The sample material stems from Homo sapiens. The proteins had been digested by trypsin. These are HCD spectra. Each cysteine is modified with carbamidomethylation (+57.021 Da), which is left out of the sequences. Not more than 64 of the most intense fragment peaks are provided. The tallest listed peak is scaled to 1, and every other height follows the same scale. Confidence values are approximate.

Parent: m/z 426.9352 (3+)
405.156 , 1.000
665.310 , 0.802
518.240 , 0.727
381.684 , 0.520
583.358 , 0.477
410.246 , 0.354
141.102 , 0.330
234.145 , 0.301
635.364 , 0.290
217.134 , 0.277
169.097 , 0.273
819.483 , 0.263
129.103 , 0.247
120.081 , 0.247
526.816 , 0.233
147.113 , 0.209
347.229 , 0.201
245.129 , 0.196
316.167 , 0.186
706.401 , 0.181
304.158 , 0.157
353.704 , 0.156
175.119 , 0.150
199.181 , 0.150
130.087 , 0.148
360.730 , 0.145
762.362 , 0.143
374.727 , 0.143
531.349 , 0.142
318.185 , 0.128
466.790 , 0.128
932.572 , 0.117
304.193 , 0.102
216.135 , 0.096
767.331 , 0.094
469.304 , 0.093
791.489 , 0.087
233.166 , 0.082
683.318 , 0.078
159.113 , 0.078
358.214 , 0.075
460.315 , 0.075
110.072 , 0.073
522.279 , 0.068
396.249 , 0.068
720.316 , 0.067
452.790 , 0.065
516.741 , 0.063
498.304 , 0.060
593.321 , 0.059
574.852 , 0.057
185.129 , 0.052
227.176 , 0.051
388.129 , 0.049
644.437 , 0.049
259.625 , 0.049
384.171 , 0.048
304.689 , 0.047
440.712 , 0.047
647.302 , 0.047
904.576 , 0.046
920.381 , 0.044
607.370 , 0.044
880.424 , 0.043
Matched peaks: 147.113 [y1 +K], 234.145 [y2 +S], 347.229 [y3 +L], 460.315 [y4 +I], 531.349 [y5 +A], 644.437 [y6 +L], 469.304 [y8^2 +RH], 526.816 [y9^2 +D], 583.358 [y10^2 +L], 227.176 [b2 +IL], 498.304 [b4 +DR], 635.364 [b5 +H], 318.185 [b5^2], 374.727 [b6^2 +L], 819.483 [b7 +A], 410.246 [b7^2], 932.572 [b8 +I], 466.790 [b8^2], 129.103 [y1-H2O], 130.087 [y1-NH3], 216.135 [y2-H2O], 199.181 [a2], 607.370 [a5], 791.489 [a7], 904.576 [a8], 522.279 [int(LDRH)], 110.072 [immonium H]
Putative peptide: ILDRHLAILSK
Reliability: very high
Formula: C58H103N17O15
Calculated monoisotopic mass: 1277.7820 Da
Mass error: +1.4 ppm
Share of listed intensity explained: 39%
Bond coverage: 10 of 10
Protein's organism: Homo sapiens
Order not fixed by the main ion series: none